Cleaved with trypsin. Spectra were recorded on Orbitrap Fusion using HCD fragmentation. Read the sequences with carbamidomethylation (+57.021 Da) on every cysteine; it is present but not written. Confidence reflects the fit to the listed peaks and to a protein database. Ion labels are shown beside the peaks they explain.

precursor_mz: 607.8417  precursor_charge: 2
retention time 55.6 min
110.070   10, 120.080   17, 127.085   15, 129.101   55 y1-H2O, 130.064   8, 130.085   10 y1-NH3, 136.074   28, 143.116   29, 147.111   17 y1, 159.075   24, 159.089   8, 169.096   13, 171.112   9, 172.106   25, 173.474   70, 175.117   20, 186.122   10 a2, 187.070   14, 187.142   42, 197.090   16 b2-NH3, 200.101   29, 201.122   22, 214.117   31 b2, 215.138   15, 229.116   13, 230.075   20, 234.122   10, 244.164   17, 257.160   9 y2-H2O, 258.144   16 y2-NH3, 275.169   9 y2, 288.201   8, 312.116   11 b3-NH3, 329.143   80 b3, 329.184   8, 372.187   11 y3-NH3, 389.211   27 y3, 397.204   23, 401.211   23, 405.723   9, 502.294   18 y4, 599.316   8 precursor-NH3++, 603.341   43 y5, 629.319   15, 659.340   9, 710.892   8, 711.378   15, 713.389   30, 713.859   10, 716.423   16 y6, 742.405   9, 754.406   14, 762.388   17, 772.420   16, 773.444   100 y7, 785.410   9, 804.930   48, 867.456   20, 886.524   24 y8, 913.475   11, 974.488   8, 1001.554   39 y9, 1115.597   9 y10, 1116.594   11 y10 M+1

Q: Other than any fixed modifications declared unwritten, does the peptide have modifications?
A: No, none.

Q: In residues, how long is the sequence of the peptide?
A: Peptide length = 11 residues.

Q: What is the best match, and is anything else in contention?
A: VNDLGLTLNQK
Posterior probability: 99%

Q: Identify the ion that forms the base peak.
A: The peak at m/z 773.444 comes from y7, that is, the last 7 residues (GLTLNQK), charge 1+.

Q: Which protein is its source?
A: Non-selective voltage-gated ion channel VDAC3 (H4Q32_007694, A0ABQ8MIG9), residues 187 to 197 (other genes whose proteins hold it: 1).

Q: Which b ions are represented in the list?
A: b2 and b3.

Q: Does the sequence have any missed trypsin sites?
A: There are none.